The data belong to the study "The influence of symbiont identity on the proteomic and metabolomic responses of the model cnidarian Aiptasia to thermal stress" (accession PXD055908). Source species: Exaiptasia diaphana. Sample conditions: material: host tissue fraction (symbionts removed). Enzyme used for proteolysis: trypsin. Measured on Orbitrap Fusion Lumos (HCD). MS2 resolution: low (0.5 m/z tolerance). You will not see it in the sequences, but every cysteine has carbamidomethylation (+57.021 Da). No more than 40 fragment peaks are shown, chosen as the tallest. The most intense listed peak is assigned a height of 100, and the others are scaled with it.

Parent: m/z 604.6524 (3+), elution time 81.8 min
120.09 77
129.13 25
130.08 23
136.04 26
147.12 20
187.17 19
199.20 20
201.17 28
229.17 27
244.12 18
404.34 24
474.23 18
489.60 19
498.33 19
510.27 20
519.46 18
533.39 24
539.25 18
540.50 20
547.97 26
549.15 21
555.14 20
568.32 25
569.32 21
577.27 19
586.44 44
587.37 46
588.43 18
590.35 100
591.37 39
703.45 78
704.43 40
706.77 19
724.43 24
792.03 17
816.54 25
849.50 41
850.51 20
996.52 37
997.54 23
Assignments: 590.35: y6, 703.45: y7, 120.09: Imm-F, 849.50: b7, 704.43: y7 M+1, 591.37: y6 M+1, 996.52: b8, 201.17: a2, 229.17: b2, 129.13: y1-H2O, 816.54: y8, 404.34: y4, 533.39: y5, 997.54: b8 M+1, 850.51: b7 M+1, 147.12: y1
Interpretation: DLKDFTEFILGETGVK - confident
Modifications: none; Formula: C83H130N18O27; Theoretical neutral mass: 1810.9353 Da; Precursor error: +0.0 ppm; Share of listed intensity explained: 54%; Bond coverage: 8 of 15; Source protein: protein disulfide-isomerase (A0A913Y074); Position in protein: 121-136